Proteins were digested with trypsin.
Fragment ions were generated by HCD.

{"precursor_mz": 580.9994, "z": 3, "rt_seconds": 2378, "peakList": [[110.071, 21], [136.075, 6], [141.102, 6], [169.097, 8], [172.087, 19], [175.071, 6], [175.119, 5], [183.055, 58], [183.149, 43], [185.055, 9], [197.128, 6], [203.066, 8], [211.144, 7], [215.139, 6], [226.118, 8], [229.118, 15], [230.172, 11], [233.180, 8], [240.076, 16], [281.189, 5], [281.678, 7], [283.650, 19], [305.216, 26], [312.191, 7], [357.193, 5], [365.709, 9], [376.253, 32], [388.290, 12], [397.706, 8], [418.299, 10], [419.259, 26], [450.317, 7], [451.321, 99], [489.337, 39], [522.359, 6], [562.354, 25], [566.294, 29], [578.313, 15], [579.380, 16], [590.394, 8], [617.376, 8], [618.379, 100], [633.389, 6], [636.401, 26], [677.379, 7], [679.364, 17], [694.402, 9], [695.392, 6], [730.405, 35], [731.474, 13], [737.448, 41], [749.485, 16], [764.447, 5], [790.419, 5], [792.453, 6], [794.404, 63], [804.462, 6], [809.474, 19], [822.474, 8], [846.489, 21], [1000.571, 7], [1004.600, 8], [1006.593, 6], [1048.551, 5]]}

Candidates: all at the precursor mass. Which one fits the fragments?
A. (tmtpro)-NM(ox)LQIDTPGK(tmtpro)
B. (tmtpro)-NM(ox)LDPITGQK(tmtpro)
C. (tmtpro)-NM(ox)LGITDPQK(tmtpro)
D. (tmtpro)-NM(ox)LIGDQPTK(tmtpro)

Choice B, (tmtpro)-NM(ox)LDPITGQK(tmtpro). Matched ions (b and y): 4 for A, 7 for B, 5 for C and 5 for D.

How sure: confident
Peak identities: y2-17^2 (281.678), intact tag (305.216), int PIT (312.191), b1 (419.259), y1 (451.321), y2-17 (562.354), b2 (566.294), y2 (579.380), y3 (636.401), b4-64 (730.405), y4 (737.448), b4 (794.404)